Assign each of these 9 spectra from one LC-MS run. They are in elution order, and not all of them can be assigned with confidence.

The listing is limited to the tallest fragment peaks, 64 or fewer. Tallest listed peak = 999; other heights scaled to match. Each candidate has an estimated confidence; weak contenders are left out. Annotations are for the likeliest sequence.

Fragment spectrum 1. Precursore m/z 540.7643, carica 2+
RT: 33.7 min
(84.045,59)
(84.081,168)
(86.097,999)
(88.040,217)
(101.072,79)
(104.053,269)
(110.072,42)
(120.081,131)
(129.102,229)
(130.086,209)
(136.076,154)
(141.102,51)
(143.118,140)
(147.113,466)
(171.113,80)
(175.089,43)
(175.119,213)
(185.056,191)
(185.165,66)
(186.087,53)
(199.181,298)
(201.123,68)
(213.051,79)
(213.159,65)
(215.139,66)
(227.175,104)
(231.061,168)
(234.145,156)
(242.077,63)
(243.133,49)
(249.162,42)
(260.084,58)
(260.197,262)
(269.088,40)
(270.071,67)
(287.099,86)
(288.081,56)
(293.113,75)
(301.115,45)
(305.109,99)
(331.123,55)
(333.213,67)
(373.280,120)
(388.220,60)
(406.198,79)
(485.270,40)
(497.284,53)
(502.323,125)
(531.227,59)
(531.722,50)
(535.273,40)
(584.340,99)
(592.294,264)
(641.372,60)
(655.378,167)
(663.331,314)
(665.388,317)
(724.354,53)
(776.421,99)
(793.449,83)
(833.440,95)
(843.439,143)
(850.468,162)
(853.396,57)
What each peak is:
mz,ion
147.113,y1
260.197,y2
373.280,y3
502.323,y4
665.388,y5
793.449,y6
850.468,y7
231.061,b2
288.081,b3
129.102,y1-H2O
130.086,y1-NH3
776.421,y6-NH3
388.220,y6-H2O 2+
833.440,y7-NH3
213.051,b2-H2O
270.071,b3-H2O
88.040,a1
186.087,internal GQ
199.181,internal II-CO
215.139,internal EI-CO
227.175,internal II
243.133,internal EI
293.113,internal YE
301.115,internal N[Deamidated]GQ
406.198,internal YEI
84.045,immonium E-H2O
84.081,immonium K-NH3
86.097,immonium L/I
101.072,immonium Q
136.076,immonium Y
Sequences that fit:
#1 DN[Deamidated]GQYEIIK (confidence 0.95)
Mass error: +0.5 ppm

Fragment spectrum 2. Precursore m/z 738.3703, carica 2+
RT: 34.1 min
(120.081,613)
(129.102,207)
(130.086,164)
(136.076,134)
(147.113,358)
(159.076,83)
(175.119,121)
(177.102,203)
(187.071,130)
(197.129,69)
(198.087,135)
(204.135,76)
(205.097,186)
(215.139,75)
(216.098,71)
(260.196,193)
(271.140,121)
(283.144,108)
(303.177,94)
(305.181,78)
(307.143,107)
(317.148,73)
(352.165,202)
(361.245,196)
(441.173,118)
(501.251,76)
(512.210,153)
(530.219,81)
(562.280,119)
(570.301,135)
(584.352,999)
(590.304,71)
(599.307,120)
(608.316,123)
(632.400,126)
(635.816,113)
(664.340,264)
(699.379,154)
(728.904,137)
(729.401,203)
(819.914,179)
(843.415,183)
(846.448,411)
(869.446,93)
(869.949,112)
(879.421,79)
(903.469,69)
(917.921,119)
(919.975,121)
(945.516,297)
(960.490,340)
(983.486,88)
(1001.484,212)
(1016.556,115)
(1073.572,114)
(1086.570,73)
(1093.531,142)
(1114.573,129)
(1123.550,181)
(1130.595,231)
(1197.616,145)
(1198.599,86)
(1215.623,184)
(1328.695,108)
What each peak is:
mz,ion
147.113,y1
204.135,y2
305.181,y3
570.301,y5
846.448,y7
903.469,y8
960.490,y9
1123.550,y10
562.280,y10 2+
635.816,y11 2+
205.097,b2
352.165,b3
129.102,y1-H2O
130.086,y1-NH3
177.102,a2
441.173,internal YGGY
120.081,immonium F
136.076,immonium Y
Sequences that fit:
#1 GFFYGGYLHQTGK as its M+1 isotope (confidence 0.90)

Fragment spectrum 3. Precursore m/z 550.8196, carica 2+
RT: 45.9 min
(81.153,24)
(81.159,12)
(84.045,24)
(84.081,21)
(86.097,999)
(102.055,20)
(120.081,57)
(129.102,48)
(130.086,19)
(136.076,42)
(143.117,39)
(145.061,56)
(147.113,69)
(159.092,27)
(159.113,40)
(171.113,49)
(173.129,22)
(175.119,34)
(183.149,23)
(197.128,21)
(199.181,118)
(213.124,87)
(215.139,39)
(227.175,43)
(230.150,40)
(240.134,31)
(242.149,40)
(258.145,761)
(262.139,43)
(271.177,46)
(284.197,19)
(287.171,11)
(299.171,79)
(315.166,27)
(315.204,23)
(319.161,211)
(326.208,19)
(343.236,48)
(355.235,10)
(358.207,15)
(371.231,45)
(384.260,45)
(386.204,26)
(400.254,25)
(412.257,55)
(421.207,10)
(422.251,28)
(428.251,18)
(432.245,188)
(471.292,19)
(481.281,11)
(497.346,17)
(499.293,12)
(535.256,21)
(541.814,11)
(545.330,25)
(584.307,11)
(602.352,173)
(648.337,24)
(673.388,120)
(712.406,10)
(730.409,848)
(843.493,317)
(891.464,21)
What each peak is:
mz,ion
147.113,y1
262.139,y2
319.161,y3
432.245,y4
545.330,y5
602.352,y6
673.388,y7
730.409,y8
843.493,y9
422.251,y9 2+
145.061,b2
258.145,b3
371.231,b4
428.251,b5
499.293,b6
129.102,y1-H2O
130.086,y1-NH3
712.406,y8-H2O
240.134,b3-H2O
481.281,b6-H2O
230.150,a3
343.236,a4
400.254,a5
471.292,a6
541.814,parent-H2O 2+
143.117,internal GL-CO
171.113,internal GL
199.181,internal LL-CO
227.175,internal LL
242.149,internal LGA
284.197,internal GLL
299.171,internal LGAG
355.235,internal LLGA
84.081,immonium K-NH3
86.097,immonium L/I
Sequences that fit:
#1 SGLLGAGIIGDK (confidence 0.99)
Mass error: +0.8 ppm

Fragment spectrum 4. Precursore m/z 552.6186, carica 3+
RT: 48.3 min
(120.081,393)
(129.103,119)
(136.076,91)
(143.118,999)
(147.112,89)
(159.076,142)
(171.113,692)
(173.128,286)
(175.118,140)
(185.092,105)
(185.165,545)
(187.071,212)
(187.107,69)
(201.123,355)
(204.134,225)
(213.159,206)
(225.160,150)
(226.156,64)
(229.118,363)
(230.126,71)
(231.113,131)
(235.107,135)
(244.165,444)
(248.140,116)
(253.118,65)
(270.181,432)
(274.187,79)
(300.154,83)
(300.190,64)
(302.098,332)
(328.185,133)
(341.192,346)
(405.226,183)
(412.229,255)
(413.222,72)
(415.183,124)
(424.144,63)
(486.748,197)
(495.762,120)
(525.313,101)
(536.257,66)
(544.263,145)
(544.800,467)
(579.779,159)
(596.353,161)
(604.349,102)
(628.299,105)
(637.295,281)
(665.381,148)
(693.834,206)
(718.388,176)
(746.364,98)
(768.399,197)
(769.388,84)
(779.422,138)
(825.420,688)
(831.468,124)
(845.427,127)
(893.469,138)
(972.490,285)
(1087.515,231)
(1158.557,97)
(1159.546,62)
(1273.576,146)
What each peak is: -
Sequences that fit: none found

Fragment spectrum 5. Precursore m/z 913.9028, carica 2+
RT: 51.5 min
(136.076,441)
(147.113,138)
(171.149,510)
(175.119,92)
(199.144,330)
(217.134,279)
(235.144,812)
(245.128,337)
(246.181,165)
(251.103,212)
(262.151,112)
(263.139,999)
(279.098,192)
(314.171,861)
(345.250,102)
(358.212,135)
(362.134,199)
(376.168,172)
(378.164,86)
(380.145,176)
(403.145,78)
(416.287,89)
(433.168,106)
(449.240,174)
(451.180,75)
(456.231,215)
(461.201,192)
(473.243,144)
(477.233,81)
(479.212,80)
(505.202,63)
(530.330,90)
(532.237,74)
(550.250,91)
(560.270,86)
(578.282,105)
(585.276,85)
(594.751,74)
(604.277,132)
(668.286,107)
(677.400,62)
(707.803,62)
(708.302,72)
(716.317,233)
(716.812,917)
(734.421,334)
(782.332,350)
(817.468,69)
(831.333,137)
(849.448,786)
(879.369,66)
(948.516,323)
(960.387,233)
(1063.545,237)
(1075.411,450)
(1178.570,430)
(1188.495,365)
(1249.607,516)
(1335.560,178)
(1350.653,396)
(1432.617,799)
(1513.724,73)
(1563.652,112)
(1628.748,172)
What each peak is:
mz,ion
175.119,y1
262.151,y2
456.231,y4
585.276,y5
716.317,y6
960.387,y8
1075.411,y9
1188.495,y10
594.751,y10 2+
1335.560,y11
668.286,y11 2+
1432.617,y12
716.812,y12 2+
1563.652,y13
782.332,y13 2+
263.139,b2
707.803,y12-H2O 2+
708.302,y12-NH3 2+
245.128,b2-H2O
376.168,b3-H2O
235.144,a2
358.212,internal PFL
473.243,internal PFLD
136.076,immonium Y
Sequences that fit:
#1 YVMPFLDEDMEGHSR as its M+1 isotope (confidence 0.99)

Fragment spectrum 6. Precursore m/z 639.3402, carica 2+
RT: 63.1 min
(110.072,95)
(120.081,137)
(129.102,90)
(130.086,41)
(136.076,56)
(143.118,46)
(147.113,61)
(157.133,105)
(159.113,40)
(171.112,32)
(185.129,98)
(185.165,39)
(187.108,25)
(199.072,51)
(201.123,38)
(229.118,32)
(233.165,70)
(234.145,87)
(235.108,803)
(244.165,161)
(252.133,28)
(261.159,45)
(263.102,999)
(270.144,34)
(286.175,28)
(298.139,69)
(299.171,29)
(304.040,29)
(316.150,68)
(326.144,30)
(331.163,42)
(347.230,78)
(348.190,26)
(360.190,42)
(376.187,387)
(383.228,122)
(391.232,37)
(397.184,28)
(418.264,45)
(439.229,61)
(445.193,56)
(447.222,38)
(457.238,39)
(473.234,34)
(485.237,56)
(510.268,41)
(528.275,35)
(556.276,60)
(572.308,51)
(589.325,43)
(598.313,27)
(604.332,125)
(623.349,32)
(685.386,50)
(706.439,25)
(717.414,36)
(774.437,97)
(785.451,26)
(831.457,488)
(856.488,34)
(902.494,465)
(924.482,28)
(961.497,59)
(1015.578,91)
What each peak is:
mz,ion
147.113,y1
234.145,y2
347.230,y3
418.264,y4
604.332,y6
717.414,y7
774.437,y8
831.457,y9
902.494,y10
1015.578,y11
263.102,b2
376.187,b3
447.222,b4
129.102,y1-H2O
130.086,y1-NH3
235.108,a2
348.190,a3
143.118,internal GI-CO
157.133,internal LA-CO
171.112,internal GI
185.129,internal LA
201.123,internal IS
229.118,internal IS[Formyl]
233.165,internal FL-CO
261.159,internal FL
299.171,internal LAGG
120.081,immonium F
Sequences that fit:
#1 DFLAGGIS[Formyl]AAISK (confidence 0.90)
Mass error: -0.4 ppm

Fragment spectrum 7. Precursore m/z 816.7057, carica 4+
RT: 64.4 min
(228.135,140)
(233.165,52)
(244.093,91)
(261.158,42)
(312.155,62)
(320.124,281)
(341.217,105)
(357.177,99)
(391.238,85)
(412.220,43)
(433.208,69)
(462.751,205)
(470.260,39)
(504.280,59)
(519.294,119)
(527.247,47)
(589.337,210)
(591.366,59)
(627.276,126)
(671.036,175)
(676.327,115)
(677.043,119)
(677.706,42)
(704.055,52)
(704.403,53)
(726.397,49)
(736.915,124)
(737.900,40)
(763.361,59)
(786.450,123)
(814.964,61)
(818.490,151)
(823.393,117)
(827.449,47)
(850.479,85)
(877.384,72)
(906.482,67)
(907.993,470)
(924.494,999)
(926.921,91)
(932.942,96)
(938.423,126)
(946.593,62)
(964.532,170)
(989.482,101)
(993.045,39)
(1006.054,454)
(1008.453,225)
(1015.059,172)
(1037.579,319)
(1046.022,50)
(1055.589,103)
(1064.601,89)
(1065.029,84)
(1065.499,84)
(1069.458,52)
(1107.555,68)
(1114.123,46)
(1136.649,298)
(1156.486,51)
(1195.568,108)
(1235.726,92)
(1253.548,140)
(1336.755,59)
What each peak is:
mz,ion
391.238,y3
589.337,y5
726.397,y6
827.449,y7
924.494,y8
462.751,y8 2+
1037.579,y9
519.294,y9 2+
1136.649,y10
1235.726,y11
1336.755,y12
228.135,b2
341.217,b3
591.366,b5
818.490,b7
946.593,b8
736.915,b13 2+
786.450,b14 2+
814.964,b15 2+
850.479,b16 2+
907.993,b17 2+
964.532,b18 2+
1015.059,b19 2+
677.043,b19 3+
1064.601,b20 2+
1114.123,b21 2+
906.482,y8-H2O
1006.054,b19-H2O 2+
1055.589,b20-H2O 2+
244.093,internal GAD
357.177,internal GADL
412.220,internal PSNI
527.247,internal PSNID
Sequences that fit:
#1 [Carbamidomethyl]-GLILHNIKPSNIDVGADLTVVLPTHPTPFK (confidence 0.55)
#2 something else (confidence 0.45)

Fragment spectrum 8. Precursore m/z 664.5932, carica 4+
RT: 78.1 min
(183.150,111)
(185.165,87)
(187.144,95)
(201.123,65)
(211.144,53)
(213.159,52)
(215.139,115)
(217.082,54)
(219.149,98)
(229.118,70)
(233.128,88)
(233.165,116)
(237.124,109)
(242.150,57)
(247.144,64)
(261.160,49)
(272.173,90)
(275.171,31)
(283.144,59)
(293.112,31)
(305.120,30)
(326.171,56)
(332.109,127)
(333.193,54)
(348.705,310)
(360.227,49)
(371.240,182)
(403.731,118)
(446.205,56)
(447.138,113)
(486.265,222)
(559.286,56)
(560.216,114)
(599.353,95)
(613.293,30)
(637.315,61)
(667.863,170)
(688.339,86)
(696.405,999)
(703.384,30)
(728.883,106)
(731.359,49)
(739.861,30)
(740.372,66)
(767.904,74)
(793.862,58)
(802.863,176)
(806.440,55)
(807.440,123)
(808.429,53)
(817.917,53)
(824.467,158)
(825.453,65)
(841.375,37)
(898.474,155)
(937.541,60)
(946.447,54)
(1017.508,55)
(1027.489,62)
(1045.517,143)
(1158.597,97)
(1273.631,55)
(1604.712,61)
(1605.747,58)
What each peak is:
mz,ion
272.173,y2
371.240,y3
486.265,y4
599.353,y5
696.405,y6
348.705,y6 2+
824.467,y7
937.541,y8
261.160,b2
946.447,b8
1045.517,b9
1158.597,b10
1273.631,b11
637.315,b11 2+
1604.712,b14
802.863,b14 2+
806.440,y7-H2O
807.440,y7-NH3
403.731,y7-H2O 2+
740.372,y13-NH3 2+
1027.489,b9-H2O
793.862,b14-H2O 2+
233.165,a2
183.150,internal PI-CO
185.165,internal VL-CO
201.123,internal TV
211.144,internal PI
213.159,internal VL
217.082,internal DT
229.118,internal LD
242.150,internal LQ
326.171,internal PID
332.109,internal DTD
447.138,internal DTDD
Sequences that fit:
#1 IFDQHFGTVLDTDDLLQPIDVPR as its M+1 isotope (confidence 0.99)

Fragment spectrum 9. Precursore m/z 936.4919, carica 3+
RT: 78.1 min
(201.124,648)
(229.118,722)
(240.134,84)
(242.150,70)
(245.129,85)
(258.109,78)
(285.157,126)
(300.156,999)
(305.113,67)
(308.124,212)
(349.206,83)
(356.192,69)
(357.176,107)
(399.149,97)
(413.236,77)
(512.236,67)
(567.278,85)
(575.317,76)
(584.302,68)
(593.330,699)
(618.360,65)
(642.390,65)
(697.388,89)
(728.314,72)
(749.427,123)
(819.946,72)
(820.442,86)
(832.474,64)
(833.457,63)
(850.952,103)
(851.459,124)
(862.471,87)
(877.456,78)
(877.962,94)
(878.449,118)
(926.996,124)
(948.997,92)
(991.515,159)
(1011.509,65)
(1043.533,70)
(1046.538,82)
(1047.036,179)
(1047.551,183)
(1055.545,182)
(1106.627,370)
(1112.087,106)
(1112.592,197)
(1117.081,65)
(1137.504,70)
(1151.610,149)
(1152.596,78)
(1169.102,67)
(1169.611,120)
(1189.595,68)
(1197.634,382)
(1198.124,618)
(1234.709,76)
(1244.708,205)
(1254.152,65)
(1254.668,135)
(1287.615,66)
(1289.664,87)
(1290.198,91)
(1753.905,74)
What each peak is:
mz,ion
349.206,y3
593.330,y5
749.427,y7
1106.627,y10
1234.709,y11
819.946,y14 2+
1753.905,y15
877.456,y15 2+
926.996,y16 2+
991.515,y17 2+
1055.545,y18 2+
1112.087,y19 2+
1169.102,y20 2+
1197.634,y21 2+
1254.152,y22 2+
1289.664,y23 2+
229.118,b2
300.156,b3
413.236,b4
584.302,b6
697.388,b7
575.317,y5-H2O
1046.538,y18-H2O 2+
1047.036,y18-NH3 2+
567.278,b6-NH3
201.124,a2
242.150,internal IQ
245.129,internal PF
258.109,internal QE
285.157,internal IGN
356.192,internal NIQ
357.176,internal QEV
820.442,y14 2+ isotope
877.962,y15 2+ isotope
1112.592,y19 2+ isotope
1169.611,y20 2+ isotope
Sequences that fit:
#1 DIAIGNIQEVDFQEKPFLGVPFTTK as its M+1 isotope (confidence 0.99)

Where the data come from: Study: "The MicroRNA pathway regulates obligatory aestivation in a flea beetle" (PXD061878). The biological source of the sample is Psylliodes chrysocephalus. The peptides result from digestion with trypsin. The measurements used Q Exactive as the mass spectrometer and HCD for fragmentation.